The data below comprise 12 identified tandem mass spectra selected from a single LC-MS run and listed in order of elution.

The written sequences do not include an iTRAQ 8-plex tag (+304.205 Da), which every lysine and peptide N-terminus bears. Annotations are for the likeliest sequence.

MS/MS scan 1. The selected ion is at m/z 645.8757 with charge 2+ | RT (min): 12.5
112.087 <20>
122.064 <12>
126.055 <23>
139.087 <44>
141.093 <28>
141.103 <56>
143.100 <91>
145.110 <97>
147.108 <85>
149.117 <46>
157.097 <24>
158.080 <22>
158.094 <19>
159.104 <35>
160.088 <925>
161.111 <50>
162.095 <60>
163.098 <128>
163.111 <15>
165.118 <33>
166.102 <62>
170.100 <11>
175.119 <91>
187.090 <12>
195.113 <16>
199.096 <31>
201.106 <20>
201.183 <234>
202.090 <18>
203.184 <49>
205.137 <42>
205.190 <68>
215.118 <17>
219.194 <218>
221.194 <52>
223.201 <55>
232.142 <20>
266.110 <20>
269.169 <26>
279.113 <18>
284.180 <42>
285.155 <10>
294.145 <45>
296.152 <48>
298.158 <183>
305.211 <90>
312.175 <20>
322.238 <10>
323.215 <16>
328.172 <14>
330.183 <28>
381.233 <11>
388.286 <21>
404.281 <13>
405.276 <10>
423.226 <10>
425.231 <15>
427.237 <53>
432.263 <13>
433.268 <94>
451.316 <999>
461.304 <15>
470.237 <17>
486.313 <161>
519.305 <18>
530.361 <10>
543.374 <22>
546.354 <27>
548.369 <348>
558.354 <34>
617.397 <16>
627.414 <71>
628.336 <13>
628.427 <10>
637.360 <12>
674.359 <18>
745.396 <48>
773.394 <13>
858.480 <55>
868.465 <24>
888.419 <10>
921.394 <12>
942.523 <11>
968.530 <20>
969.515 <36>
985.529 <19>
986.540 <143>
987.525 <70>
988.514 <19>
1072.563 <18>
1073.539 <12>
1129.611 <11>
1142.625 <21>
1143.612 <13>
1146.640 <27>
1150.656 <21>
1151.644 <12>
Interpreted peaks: 175.12 (y1), 232.14 (y2), 432.26 (y4), 674.36 (y6), 745.40 (y7), 858.48 (y8), 433.27 (b1), 546.35 (b2), 617.40 (b3), 158.09 (y1-NH3), 942.52 (b6-H2O), 405.28 (a1), 637.36 (precursor-NH3 2+), 112.09 (immonium R-NH3), 305.21 (cleaved tag)
Likeliest peptide: QLANQTVGR (90%)
Explained intensity: 9%

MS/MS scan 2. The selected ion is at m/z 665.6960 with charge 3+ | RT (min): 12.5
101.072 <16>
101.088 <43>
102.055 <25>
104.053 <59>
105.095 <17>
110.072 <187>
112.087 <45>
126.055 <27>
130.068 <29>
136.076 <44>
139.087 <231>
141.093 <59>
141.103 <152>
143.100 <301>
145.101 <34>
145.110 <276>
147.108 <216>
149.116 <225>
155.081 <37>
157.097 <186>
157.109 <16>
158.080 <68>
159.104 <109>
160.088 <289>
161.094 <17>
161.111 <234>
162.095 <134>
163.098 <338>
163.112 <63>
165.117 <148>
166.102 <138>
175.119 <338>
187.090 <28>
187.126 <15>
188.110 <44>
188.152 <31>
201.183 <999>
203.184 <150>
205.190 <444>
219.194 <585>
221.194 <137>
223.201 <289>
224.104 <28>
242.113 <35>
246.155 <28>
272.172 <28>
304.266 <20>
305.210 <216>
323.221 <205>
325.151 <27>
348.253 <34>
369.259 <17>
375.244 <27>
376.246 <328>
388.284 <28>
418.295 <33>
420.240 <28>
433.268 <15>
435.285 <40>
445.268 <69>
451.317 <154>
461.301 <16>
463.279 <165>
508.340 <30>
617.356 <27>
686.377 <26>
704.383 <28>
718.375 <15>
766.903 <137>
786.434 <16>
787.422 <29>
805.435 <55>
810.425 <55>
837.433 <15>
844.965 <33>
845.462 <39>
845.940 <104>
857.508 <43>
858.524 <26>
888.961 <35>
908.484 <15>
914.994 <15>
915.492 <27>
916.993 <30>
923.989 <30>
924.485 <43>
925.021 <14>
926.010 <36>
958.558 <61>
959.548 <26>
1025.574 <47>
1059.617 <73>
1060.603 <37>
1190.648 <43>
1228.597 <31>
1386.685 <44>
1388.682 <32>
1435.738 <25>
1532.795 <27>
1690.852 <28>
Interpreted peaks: 175.12 (y1), 857.51 (y4), 958.56 (y5), 1059.62 (y6), 1190.65 (y7), 1435.74 (y10), 718.38 (y10 2+), 1532.80 (y11), 766.90 (y11 2+), 810.43 (y12 2+), 376.25 (b1), 463.28 (b2), 617.36 (b4), 704.38 (b5), 805.44 (b6), 1388.68 (b11), 157.11 (y1-H2O), 445.27 (b2-H2O), 686.38 (b5-H2O), 787.42 (b6-H2O), 348.25 (a1), 435.29 (a2), 104.05 (immonium M), 112.09 (immonium R-NH3), 136.08 (immonium Y), 305.21 (cleaved tag)
Likeliest peptide: ASPGSTMTTSYKR (99%)
Explained intensity: 21%
Protein match: Neurofilament medium chain a (A0A3Q1HS12)

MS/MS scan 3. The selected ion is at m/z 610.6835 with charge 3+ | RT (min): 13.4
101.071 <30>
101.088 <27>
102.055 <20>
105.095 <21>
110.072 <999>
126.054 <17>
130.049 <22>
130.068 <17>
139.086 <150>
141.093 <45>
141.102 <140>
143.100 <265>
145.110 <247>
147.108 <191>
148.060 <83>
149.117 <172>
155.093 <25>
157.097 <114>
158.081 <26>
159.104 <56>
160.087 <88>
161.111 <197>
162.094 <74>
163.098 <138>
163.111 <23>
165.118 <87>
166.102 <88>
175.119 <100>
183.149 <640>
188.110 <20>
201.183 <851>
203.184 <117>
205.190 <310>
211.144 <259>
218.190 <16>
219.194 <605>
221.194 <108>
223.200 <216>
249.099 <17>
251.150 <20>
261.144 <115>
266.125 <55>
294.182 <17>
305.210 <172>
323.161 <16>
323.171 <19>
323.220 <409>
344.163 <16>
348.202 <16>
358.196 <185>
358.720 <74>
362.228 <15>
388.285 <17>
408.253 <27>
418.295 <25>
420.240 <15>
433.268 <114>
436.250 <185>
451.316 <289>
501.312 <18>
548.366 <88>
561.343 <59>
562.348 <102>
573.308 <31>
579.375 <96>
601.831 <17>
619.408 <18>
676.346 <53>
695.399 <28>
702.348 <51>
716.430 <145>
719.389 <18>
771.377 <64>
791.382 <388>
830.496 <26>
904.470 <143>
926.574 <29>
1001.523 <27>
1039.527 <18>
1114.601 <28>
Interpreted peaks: 451.32 (y1), 579.38 (y2), 716.43 (y3), 358.72 (y3 2+), 926.57 (y5), 433.27 (b1), 676.35 (b3), 791.38 (b4), 904.47 (b5), 1001.52 (b6), 1114.60 (b7), 562.35 (y2-NH3), 348.20 (internal PIH), 101.07 (immonium Q), 110.07 (immonium H), 305.21 (cleaved tag)
Likeliest peptide: QQDDIPIHQK (99%)
Explained intensity: 27%
Protein match: Internexin neuronal intermediate filament protein, alpha b (A0A3Q1F529)

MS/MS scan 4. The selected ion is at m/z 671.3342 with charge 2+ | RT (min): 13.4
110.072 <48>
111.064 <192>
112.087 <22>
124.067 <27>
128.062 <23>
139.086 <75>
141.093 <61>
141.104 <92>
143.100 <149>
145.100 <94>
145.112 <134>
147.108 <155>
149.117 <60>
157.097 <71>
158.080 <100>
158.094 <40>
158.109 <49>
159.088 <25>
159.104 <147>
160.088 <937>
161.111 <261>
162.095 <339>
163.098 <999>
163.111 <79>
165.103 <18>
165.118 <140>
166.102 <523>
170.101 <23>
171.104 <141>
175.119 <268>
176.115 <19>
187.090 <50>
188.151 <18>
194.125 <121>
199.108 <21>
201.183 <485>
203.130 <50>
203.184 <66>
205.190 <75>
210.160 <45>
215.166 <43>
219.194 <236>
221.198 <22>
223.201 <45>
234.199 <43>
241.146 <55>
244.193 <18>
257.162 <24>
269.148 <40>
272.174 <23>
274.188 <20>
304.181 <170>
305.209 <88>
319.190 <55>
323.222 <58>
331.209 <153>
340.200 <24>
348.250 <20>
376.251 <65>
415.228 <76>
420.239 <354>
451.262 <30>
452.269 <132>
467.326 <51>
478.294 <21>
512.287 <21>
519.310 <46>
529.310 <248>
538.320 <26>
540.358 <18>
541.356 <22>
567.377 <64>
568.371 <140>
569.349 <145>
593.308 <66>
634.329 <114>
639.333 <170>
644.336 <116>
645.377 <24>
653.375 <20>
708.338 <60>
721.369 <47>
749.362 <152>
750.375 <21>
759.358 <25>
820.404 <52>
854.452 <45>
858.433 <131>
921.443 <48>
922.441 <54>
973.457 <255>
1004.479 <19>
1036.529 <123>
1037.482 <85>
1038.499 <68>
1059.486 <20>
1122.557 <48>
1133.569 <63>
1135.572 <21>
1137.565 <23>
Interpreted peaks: 175.12 (y1), 274.19 (y2), 593.31 (y5), 708.34 (y6), 922.44 (y8), 420.24 (b1), 519.31 (b2), 634.33 (b3), 749.36 (b4), 820.40 (b5), 921.44 (b6), 158.09 (y1-NH3), 257.16 (y2-NH3), 529.31 (y5-CH4SO), 644.34 (y6-CH4SO), 759.36 (y7-CH4SO), 858.43 (y8-CH4SO), 1004.48 (b7-CH4SO), 721.37 (a4), 639.33 (precursor-CH4SO 2+), 112.09 (immonium R-NH3)
Likeliest peptide: DVDDATM[Oxidation]VR (90%)
Explained intensity: 19%
Protein match: Internexin neuronal intermediate filament protein, alpha b (A0A3Q1F529)

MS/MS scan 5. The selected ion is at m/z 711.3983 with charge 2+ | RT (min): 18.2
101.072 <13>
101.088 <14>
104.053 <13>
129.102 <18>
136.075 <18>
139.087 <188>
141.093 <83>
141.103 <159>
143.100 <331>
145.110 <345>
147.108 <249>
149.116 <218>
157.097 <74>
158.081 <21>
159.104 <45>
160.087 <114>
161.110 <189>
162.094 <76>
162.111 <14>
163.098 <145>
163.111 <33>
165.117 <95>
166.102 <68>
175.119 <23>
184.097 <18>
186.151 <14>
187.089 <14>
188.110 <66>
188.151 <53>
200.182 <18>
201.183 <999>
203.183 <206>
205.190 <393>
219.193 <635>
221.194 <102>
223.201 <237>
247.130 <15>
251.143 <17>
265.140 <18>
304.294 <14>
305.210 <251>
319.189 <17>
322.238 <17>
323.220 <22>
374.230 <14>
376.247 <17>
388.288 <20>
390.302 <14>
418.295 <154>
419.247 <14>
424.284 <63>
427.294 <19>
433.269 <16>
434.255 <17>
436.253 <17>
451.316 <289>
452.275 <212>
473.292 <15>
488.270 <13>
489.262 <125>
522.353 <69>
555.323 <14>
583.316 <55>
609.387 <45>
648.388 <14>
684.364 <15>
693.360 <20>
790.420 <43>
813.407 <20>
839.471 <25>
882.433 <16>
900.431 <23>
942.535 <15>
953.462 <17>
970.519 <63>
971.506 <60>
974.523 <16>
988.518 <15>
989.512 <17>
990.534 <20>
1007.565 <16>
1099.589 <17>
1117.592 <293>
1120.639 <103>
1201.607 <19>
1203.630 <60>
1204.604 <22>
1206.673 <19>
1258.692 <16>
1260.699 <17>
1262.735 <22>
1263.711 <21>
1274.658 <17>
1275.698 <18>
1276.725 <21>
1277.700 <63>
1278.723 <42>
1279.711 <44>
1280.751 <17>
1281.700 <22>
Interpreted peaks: 451.32 (y1), 522.35 (y2), 609.39 (y3), 839.47 (y5), 970.52 (y6), 452.28 (b1), 583.32 (b2), 813.41 (b4), 900.43 (b5), 882.43 (b5-H2O), 953.46 (b6-H2O), 424.28 (a1), 555.32 (a2), 684.36 (a3), 104.05 (immonium M), 305.21 (cleaved tag)
Likeliest peptide: FMETSAK (90%)
Explained intensity: 15%

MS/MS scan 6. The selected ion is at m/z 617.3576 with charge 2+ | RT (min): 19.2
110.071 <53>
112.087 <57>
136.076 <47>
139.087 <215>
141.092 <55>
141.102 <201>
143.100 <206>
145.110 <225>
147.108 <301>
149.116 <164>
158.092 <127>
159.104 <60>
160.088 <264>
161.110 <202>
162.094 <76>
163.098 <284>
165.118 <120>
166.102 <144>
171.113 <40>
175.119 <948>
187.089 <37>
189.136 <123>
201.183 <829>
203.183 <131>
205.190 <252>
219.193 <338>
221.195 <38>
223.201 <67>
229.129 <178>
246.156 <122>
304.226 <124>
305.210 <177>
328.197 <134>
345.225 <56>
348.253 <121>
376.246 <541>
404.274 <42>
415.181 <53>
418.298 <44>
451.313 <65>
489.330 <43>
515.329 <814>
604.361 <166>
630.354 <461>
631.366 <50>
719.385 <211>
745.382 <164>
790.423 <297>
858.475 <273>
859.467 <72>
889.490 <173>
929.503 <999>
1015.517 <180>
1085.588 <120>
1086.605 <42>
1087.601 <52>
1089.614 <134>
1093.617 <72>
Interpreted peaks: 175.12 (y1), 246.16 (y2), 345.23 (y3), 515.33 (y5), 630.35 (y6), 745.38 (y7), 858.48 (y8), 376.25 (b1), 489.33 (b2), 604.36 (b3), 719.39 (b4), 790.42 (b5), 889.49 (b6), 158.09 (y1-NH3), 229.13 (y2-NH3), 328.20 (y3-NH3), 348.25 (a1), 171.11 (internal AV), 415.18 (internal LDDA), 112.09 (immonium R-NH3), 305.21 (cleaved tag)
Likeliest peptide: ALDDAVVAR (99%)
Explained intensity: 45%

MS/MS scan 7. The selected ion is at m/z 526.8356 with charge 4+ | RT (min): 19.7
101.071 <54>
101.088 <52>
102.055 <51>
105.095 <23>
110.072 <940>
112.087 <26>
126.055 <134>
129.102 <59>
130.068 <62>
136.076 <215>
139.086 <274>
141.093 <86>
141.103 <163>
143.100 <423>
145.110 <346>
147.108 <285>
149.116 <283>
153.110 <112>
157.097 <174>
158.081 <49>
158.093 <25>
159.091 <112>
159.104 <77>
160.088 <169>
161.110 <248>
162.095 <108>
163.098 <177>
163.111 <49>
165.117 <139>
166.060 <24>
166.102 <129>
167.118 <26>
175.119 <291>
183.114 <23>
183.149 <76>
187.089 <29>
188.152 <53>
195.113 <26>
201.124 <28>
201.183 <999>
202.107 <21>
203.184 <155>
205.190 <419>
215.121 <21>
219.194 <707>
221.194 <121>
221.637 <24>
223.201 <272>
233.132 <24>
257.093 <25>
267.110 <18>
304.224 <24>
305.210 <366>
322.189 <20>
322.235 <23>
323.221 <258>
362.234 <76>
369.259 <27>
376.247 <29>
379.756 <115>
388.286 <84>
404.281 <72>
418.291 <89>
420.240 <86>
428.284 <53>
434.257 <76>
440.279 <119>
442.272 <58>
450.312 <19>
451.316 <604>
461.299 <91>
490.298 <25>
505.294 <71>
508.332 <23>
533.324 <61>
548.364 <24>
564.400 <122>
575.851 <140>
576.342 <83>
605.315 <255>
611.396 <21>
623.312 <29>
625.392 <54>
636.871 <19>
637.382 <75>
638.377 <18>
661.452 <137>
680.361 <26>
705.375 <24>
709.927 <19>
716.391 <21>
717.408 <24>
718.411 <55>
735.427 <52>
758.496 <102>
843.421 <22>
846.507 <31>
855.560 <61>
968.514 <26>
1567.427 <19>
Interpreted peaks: 451.32 (y1), 564.40 (y2), 661.45 (y3), 758.50 (y4), 379.76 (y4 2+), 855.56 (y5), 428.28 (y5 2+), 362.23 (b1), 490.30 (b2), 605.32 (b3), 718.41 (b4), 575.85 (b5 2+), 625.39 (b6 2+), 101.07 (immonium Q), 305.21 (cleaved tag)
Likeliest peptide: GQDIKVPPPLK (90%)
Explained intensity: 18%
Protein match: Creatine kinase U-type, mitochondrial (A0A3Q1FIJ3)

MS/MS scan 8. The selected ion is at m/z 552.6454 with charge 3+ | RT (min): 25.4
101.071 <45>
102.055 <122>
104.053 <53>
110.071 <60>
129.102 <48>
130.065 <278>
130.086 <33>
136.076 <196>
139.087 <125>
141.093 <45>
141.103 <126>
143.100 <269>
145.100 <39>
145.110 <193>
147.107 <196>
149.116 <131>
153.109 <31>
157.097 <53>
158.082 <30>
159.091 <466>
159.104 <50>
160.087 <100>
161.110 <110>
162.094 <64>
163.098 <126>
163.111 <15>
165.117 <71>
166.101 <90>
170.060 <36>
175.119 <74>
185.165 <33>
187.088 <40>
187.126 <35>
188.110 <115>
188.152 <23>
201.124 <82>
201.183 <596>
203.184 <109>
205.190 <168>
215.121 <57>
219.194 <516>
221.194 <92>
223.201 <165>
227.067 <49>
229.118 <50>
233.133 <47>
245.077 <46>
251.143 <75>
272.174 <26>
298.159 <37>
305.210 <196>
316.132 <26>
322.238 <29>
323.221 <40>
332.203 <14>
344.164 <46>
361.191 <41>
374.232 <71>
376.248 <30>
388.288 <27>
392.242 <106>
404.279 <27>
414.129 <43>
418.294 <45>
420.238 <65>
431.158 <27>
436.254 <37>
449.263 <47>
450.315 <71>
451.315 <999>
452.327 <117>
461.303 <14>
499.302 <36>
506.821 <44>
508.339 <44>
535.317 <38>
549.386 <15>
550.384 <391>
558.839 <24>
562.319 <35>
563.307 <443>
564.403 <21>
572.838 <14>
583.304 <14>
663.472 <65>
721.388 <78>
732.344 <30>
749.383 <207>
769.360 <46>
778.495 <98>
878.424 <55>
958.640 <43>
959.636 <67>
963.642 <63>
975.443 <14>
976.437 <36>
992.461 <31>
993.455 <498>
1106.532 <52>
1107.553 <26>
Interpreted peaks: 451.32 (y1), 550.38 (y2), 663.47 (y3), 778.50 (y4), 392.24 (b1), 449.26 (b2), 563.31 (b3), 749.38 (b4), 878.42 (b5), 993.46 (b6), 1106.53 (b7), 975.44 (b6-H2O), 535.32 (a3), 721.39 (a4), 102.06 (immonium E), 159.09 (immonium W), 305.21 (cleaved tag)
Likeliest peptide: SGNWEDLVK (99%)
Explained intensity: 38%

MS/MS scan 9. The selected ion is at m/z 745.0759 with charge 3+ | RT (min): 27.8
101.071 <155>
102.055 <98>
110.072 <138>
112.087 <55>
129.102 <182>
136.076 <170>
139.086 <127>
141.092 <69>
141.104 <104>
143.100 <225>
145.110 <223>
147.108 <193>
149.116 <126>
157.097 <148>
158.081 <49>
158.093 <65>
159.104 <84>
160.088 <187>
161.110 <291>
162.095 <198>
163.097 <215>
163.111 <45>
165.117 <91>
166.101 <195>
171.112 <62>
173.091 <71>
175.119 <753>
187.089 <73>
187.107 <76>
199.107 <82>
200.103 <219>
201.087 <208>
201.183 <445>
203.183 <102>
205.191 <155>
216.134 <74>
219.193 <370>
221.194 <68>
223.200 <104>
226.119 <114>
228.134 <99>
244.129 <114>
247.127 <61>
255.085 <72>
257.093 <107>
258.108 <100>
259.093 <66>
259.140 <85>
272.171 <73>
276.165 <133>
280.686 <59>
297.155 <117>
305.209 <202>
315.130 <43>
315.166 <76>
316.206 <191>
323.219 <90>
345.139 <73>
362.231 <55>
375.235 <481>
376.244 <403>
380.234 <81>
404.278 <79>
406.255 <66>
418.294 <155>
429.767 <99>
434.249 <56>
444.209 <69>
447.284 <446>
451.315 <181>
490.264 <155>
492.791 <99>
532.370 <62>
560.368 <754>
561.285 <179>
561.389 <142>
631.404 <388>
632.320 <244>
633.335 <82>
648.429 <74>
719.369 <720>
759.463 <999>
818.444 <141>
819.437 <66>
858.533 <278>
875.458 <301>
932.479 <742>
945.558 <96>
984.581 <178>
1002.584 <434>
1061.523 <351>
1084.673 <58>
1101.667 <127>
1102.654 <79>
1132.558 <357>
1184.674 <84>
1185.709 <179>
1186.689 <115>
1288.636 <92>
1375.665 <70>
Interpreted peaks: 175.12 (y1), 276.17 (y2), 375.24 (y3), 490.26 (y4), 719.37 (y7), 818.44 (y8), 875.46 (y9), 932.48 (y10), 1061.52 (y11), 1132.56 (y12), 1288.64 (y14), 1375.67 (y15), 376.24 (b1), 447.28 (b2), 560.37 (b3), 631.40 (b4), 759.46 (b5), 858.53 (b6), 945.56 (b7), 1002.58 (b8), 1101.67 (b9), 158.09 (y1-NH3), 259.14 (y2-NH3), 984.58 (b8-H2O), 532.37 (a3), 129.10 (internal GV-CO), 157.10 (internal GV), 171.11 (internal VA), 173.09 (internal AE-CO), 187.11 (internal VS), 200.10 (internal AQ), 201.09 (internal AE), 226.12 (internal VSG-H2O), 228.13 (internal QV), 244.13 (internal VSG), 258.11 (internal AEG), 297.16 (internal QVS-H2O), 315.13 (internal AEGG), 315.17 (internal QVS), 345.14 (internal SAAD), 101.07 (immonium Q), 102.06 (immonium E), 112.09 (immonium R-NH3), 305.21 (cleaved tag)
Likeliest peptide: AAIAQVSGVAEGGVSAADVTR (99%)
Explained intensity: 60%
Protein match: Ubiquinol-cytochrome c reductase core protein 2a (A0A3Q1FGR6)

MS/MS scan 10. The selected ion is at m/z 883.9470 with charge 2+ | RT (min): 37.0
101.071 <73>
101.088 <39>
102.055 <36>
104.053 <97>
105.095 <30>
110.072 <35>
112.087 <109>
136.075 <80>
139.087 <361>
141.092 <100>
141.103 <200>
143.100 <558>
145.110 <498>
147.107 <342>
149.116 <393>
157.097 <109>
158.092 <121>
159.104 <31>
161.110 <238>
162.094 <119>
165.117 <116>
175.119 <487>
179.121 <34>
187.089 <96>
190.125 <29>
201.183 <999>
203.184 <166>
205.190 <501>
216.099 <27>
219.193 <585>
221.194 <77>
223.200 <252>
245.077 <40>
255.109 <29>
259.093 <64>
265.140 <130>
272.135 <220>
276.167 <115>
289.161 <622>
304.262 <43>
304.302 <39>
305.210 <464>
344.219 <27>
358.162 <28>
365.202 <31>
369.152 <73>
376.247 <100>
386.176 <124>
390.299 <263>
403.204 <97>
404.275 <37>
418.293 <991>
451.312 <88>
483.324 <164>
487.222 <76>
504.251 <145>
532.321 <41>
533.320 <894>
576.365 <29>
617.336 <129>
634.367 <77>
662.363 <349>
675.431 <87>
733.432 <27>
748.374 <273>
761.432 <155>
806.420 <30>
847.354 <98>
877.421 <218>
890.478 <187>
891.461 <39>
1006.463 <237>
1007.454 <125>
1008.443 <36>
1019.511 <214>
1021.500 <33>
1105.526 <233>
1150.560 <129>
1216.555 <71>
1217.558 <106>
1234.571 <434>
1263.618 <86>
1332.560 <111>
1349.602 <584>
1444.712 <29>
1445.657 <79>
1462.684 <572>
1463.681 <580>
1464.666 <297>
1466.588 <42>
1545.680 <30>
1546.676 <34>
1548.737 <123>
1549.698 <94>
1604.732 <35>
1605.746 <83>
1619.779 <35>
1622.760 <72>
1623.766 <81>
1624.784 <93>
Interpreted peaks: 175.12 (y1), 289.16 (y2), 403.20 (y3), 504.25 (y4), 617.34 (y5), 748.37 (y6), 877.42 (y7), 1006.46 (y8), 1105.53 (y9), 1234.57 (y10), 1349.60 (y11), 418.29 (b1), 533.32 (b2), 662.36 (b3), 761.43 (b4), 890.48 (b5), 1019.51 (b6), 1150.56 (b7), 158.09 (y1-NH3), 272.14 (y2-NH3), 386.18 (y3-NH3), 487.22 (y4-NH3), 1216.56 (y10-H2O), 1217.56 (y10-NH3), 1332.56 (y11-NH3), 390.30 (a1), 634.37 (a3), 216.10 (internal TN), 245.08 (internal DE), 259.09 (internal EE), 358.16 (internal EVE), 102.06 (immonium E), 104.05 (immonium M), 112.09 (immonium R-NH3), 305.21 (cleaved tag)
Likeliest peptide: IDEVEEMLTNNR (99%)
Explained intensity: 46%

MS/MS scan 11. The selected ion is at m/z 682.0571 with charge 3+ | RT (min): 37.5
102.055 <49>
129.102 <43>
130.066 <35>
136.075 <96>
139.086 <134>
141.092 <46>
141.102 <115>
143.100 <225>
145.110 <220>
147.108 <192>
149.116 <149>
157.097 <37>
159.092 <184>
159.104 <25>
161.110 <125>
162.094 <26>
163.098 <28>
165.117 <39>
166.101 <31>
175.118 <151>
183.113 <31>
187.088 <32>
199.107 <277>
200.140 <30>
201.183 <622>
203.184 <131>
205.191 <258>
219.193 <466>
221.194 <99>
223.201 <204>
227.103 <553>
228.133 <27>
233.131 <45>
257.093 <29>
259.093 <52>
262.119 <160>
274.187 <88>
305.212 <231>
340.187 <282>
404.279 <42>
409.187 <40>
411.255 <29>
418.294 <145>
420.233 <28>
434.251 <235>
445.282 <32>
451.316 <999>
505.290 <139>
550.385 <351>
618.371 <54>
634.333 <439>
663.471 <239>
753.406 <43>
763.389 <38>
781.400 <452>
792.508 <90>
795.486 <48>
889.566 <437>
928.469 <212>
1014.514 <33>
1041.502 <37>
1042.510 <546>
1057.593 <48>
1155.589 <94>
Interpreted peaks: 451.32 (y1), 550.39 (y2), 663.47 (y3), 792.51 (y4), 889.57 (y5), 445.28 (y5 2+), 434.25 (b1), 505.29 (b2), 634.33 (b3), 781.40 (b4), 928.47 (b5), 1042.51 (b6), 1155.59 (b7), 763.39 (b4-H2O), 753.41 (a4), 1014.51 (a6), 199.11 (internal PE-CO), 200.14 (internal NL-CO), 227.10 (internal PE), 228.13 (internal NL), 262.12 (internal FN), 340.19 (internal LPE), 409.19 (internal FFN), 102.06 (immonium E), 305.21 (cleaved tag)
Likeliest peptide: EAEFFNLPELVK (99%)
Explained intensity: 58%
Protein match: Potassium channel tetramerisation domain containing 12b (A0A3Q1G2T7)

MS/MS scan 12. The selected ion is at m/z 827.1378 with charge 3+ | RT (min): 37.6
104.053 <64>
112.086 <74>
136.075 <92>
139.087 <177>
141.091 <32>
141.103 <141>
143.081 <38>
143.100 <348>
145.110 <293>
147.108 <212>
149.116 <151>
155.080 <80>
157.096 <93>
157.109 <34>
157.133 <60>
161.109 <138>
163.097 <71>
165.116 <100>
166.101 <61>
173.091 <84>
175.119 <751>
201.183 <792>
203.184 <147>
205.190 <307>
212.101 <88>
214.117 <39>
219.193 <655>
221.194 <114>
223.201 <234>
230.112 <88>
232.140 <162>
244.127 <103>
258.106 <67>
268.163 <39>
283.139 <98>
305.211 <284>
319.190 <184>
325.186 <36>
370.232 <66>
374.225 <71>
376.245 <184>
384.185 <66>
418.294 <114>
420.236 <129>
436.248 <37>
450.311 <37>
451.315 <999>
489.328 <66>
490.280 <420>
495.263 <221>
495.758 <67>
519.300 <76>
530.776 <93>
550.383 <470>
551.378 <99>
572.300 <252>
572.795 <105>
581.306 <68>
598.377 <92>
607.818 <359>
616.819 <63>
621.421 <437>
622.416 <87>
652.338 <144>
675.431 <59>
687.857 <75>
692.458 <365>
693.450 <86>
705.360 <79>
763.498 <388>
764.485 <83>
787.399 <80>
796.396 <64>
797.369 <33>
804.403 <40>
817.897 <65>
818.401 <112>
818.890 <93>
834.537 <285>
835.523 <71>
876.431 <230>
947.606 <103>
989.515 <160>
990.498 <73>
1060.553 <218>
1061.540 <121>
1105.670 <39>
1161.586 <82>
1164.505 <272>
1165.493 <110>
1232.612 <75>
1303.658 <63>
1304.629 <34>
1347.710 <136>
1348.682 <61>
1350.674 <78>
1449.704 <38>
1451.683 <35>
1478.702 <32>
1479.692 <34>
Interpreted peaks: 451.32 (y1), 550.38 (y2), 621.42 (y3), 692.46 (y4), 763.50 (y5), 834.54 (y6), 947.61 (y7), 1105.67 (y9), 420.24 (b1), 519.30 (b2), 705.36 (b4), 876.43 (b6), 989.52 (b7), 1060.55 (b8), 1161.59 (b9), 1232.61 (b10), 1303.66 (b11), 675.43 (y4-NH3), 212.10 (internal AAS-H2O), 214.12 (internal AAA), 230.11 (internal AAS), 244.13 (internal ATA), 305.21 (cleaved tag)
Likeliest peptide: DVGEGNLATAAASALAAAAVK (99%)
Explained intensity: 32%
Protein match: SWI/SNF related BAF chromatin remodeling complex subunit C2 (A0A3Q1GRX6)

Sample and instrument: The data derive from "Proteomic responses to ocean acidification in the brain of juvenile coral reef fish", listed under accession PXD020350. Sample from Acanthochromis polyacanthus. Sample conditions: material: whole brain; time: juvenile, 5 weeks old; extract: protein, tryptic peptides, SCX fractionated; mixed channels: control and elevated CO2 (short-term, long-term, inter-generational) for sensitive and tolerant parental phenotypes. Proteins were proteolysed with trypsin. The instrument was Q Exactive HF.